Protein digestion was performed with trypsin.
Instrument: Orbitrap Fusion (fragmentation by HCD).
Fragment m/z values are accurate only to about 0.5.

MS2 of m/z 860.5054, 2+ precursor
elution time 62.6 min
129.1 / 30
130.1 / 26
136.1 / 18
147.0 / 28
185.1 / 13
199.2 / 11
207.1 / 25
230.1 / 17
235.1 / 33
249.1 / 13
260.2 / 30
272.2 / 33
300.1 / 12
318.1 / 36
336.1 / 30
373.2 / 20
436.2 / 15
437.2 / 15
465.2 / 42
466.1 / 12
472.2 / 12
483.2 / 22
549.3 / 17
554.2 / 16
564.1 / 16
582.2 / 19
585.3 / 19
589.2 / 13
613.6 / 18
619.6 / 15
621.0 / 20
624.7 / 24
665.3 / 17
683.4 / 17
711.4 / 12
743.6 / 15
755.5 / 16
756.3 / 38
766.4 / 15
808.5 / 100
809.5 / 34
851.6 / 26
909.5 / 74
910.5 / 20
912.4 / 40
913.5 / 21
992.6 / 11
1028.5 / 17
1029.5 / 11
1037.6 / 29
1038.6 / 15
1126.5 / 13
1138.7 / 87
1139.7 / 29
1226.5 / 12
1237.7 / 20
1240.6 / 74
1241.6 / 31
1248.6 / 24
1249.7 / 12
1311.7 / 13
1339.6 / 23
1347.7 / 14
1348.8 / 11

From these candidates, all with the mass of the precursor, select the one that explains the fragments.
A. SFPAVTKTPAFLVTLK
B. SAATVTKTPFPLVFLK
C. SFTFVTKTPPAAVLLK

C, that is, SFTFVTKTPPAAVLLK.

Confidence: secure
Interpreted peaks:
- 129.1: y1-18
- 147.0: y1
- 207.1: a2
- 235.1: b2
- 260.2: y2
- 318.1: b3-18
- 336.1: b3
- 373.2: y3
- 465.2: b4-18
- 466.1: b4-18+i
- 472.2: y4
- 483.2: b4
- 554.2: a5
- 564.1: b5-18
- 582.2: b5
- 619.6: y12^2
- 624.7: b12^2
- 665.3: b6-18
- 683.4: b6
- 711.4: y7
- 743.6: y14^2
- 808.5: y8
- 809.5: y8+i
- 851.6: p-18^2
- 909.5: y9
- 910.5: y9+i
- 912.4: b8
- 913.5: b8+i
- 1037.6: y10
- 1038.6: y10+i
- 1138.7: y11
- 1139.7: y11+i
- 1237.7: y12
- 1248.6: b12
- 1249.7: b12+i
- 1347.7: b13
- 1348.8: b13+i